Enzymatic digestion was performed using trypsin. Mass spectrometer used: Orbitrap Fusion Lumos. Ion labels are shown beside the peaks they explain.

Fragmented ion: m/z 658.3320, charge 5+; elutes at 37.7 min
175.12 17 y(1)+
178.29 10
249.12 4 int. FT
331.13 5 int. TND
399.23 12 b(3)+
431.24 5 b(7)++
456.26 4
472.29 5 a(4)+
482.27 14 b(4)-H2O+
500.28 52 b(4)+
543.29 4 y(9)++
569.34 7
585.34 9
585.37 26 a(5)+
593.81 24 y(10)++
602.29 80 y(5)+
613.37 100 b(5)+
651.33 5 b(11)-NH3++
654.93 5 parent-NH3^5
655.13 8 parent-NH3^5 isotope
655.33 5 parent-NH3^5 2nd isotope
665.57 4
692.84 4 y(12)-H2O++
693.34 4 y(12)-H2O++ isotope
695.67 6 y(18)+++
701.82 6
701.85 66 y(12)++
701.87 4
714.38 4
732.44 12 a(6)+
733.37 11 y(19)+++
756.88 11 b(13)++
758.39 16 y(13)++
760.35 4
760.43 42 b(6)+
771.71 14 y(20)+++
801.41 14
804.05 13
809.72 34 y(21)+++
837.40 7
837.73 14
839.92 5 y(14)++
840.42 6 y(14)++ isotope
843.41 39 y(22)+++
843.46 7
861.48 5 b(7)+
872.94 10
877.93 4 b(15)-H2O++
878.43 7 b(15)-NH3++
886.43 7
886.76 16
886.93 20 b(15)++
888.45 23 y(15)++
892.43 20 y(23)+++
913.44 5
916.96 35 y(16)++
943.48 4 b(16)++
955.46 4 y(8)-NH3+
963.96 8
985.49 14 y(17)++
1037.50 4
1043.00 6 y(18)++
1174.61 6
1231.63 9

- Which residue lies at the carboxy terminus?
  Residue: arginine (R).

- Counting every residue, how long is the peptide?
  It contains 28 residues.

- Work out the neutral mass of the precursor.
  That works out to 3286.624 Da: (m/z − 1.00728) × 5.

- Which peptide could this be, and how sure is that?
  RIETLFTNDLDHGPYISETLRVDPTNDR
Reliability: high, 99%

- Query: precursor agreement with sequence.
  Against the calculated m/z of 658.3316, the error is +0.5 ppm.

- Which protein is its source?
  DNA-directed RNA polymerase subunit beta (rpoB, P0A8V4), residues 332 to 359.